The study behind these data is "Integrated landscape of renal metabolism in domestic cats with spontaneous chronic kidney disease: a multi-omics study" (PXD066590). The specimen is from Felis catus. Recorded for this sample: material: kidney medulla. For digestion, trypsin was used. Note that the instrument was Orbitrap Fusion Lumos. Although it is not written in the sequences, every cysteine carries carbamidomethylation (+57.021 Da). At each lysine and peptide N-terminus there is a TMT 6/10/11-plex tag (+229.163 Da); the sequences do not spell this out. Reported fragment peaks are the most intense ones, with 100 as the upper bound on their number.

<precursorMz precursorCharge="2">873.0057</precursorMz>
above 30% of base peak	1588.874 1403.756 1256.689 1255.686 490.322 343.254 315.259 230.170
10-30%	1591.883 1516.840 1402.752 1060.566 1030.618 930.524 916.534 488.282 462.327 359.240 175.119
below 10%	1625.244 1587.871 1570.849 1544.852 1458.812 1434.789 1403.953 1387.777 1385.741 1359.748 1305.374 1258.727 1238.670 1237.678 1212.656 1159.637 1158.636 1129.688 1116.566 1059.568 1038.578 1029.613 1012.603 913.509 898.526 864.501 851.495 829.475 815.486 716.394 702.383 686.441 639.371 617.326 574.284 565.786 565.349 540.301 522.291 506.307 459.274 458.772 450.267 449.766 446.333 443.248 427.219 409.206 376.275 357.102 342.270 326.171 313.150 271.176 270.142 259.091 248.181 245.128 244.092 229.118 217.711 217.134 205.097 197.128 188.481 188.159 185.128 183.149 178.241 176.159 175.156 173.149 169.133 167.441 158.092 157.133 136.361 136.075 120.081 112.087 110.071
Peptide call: IFPVETLVEEAIR (prob. 0.99)
Elemental formula: C78[13C]4H134N17[15N]O23
Calculated monoisotopic mass: 1743.9974 Da
Precursor mass error: -0.3 ppm
Cleavages seen: 11 of 12
Protein match: Enoyl-CoA hydratase, mitochondrial (A0ABI7X9J1)
Position in protein: 436-448
Organism: Felis catus
Annotated peaks:
230.17 intact tag
343.25 b1
490.32 b2
315.26 a1
1255.69 y11
175.12 y1
1402.75 y12
930.52 y8
488.28 y4
359.24 y3
1030.62 b7 isotope
462.33 a2
1060.57 y9 isotope
916.53 b6
1029.61 b7
120.08 imm F
1059.57 y9
326.17 int PVE
815.49 b5
1159.64 y10 isotope
686.44 b4
1158.64 y10
169.13 int PV-CO
716.39 y6
898.53 b6-H2O
540.30 int PVETL
829.48 y7
1385.74 y12-NH3
617.33 y5
427.22 int PVET
1238.67 y11-NH3
158.09 y1-NH3
197.13 int PV
245.13 int FP
157.13 int AI-CO
271.18 y2-NH3
639.37 int PVETLV
1237.68 y11-H2O
217.13 int FP-CO
443.25 int VETL
259.09 int EE
229.12 int VE
185.13 int AI
112.09 imm R-NH3